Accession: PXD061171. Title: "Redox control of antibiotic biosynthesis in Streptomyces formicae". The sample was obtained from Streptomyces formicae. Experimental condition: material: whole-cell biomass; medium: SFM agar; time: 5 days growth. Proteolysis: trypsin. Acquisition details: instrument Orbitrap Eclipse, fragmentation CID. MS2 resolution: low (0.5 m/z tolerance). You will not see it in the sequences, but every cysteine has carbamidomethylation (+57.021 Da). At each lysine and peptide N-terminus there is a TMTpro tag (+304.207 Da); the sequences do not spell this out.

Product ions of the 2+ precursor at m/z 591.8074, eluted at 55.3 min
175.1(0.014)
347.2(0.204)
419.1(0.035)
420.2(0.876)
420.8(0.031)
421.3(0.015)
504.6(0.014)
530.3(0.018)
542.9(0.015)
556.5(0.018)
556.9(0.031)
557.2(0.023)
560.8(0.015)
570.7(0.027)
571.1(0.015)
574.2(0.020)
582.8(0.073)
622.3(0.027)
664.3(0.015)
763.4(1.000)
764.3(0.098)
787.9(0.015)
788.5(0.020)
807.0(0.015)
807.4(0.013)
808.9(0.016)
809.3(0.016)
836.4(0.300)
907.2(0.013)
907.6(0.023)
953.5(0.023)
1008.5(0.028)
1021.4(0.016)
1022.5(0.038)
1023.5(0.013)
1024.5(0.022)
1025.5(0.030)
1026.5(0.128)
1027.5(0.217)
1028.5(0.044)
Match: DPFGDATR (95%)
Modified residues: only the fixed ones | Molecular formula: C45[13C]7H80N12[15N]2O17 | Precursor error: +0.1 ppm | Share of listed intensity explained: 73% | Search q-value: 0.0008 | Protein match: Xylose isomerase (xylA, A0A291Q1V4) | Residues the ladder does not order: P2-D5
Peak identities: 175.1 [y1], 347.2 [y3], 420.2 [b1], 582.8 [p-H2O^2], 763.4 [y7], 764.3 [y7 isotope], 836.4 [b5], 907.6 [b6], 1008.5 [b7]